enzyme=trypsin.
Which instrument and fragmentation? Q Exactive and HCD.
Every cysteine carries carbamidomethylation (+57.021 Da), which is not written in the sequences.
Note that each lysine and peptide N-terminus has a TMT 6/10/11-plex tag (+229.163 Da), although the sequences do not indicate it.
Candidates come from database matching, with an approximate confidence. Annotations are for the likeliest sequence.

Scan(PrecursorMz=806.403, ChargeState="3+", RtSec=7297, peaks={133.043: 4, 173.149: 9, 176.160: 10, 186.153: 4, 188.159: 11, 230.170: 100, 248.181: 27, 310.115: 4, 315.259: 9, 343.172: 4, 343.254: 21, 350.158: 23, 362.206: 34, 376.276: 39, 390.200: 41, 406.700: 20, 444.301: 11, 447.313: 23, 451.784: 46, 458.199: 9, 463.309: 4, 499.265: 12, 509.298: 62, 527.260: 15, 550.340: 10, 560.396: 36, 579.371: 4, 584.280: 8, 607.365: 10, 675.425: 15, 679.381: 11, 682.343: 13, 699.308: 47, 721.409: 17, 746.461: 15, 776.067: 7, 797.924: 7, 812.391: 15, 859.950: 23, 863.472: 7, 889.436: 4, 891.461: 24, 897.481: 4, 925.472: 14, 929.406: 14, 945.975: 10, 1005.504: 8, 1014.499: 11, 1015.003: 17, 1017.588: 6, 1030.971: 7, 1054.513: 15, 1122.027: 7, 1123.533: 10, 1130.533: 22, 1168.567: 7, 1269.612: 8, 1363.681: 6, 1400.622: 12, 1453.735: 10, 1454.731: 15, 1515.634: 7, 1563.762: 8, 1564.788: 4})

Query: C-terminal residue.
Lysine, written K.

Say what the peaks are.
376.276,y(1)
447.313,y(2)
560.396,y(3)
675.425,y(4)
746.461,y(5)
451.784,y(6)++
1017.588,y(7)
509.298,y(7)++
1363.681,y(10)
682.343,y(10)++
859.950,y(13)++
945.975,y(15)++
1014.499,y(16)++
390.200,b(1)
527.260,b(2)
584.280,b(3)
699.308,b(4)
350.158,b(4)++
812.391,b(5)
406.700,b(5)++
925.472,b(6)
1054.513,b(7)
1400.622,b(10)
1515.634,b(11)
929.406,b(14)++
1005.504,y(16)-H2O++
362.206,a(1)
499.265,a(2)
897.481,a(6)
310.115,int HGD
343.172,int DRA
458.199,int ADDR
133.043,imm C(cam)
230.170,cleaved tag
1015.003,y(16)++ isotope

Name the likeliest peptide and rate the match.
CHGDLLECADDRADLAK (99%)

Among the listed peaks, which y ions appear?
y1, y2, y3, y4, y5, y6, y7, y10, y13, y15 and y16.

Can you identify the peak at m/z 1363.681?
m/z: 1363.681 | Ion: y(10) | Description: the last 10 residues (CADDRADLAK), charge 1+

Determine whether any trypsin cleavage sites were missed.
1 (after R12).